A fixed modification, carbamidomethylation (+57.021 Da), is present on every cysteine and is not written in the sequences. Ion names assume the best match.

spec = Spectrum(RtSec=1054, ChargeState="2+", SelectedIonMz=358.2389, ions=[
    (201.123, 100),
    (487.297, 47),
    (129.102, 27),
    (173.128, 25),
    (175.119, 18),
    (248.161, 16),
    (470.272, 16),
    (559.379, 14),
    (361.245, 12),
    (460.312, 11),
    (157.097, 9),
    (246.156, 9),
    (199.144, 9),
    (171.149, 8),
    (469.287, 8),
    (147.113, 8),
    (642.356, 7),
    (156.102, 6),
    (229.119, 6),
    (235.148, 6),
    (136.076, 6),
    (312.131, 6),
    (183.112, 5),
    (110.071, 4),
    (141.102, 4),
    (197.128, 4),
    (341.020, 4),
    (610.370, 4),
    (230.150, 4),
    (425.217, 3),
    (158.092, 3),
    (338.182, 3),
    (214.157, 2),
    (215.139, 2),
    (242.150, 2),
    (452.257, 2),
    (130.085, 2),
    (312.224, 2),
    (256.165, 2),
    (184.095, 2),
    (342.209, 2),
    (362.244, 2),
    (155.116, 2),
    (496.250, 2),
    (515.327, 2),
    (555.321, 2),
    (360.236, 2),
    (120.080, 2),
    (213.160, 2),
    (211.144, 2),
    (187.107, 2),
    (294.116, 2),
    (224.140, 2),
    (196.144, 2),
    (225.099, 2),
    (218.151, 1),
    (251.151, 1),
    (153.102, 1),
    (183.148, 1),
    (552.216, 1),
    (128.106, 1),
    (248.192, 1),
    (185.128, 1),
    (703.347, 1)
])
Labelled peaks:
  129.102 a2
  130.085 y1-NH3
  147.113 y1
  157.097 b2
  230.150 y2-H2O
  248.161 y2
  256.165 b3
  361.245 y3
  460.312 y4
  559.379 y5
Candidate sequences:
* GVVVLTK | 0.99
PTMs: none; Chemical formula: C33H62N8O9; Share of listed intensity explained: 22%; Cleavages seen: 5 of 6; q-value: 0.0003; Protein match: NADP-dependent oxidoreductase domain-containing protein (LOC538060, A0ABI0NIP5); Order taken from the database: G1-V2

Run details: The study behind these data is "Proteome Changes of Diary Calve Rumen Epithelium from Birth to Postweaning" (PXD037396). Origin (species): Bos taurus. Sample conditions: strain: Holstein; material: rumen epithelium. The peptides come from proteins digested with trypsin. The instrument in this experiment was Q Exactive HF; ions were fragmented by HCD.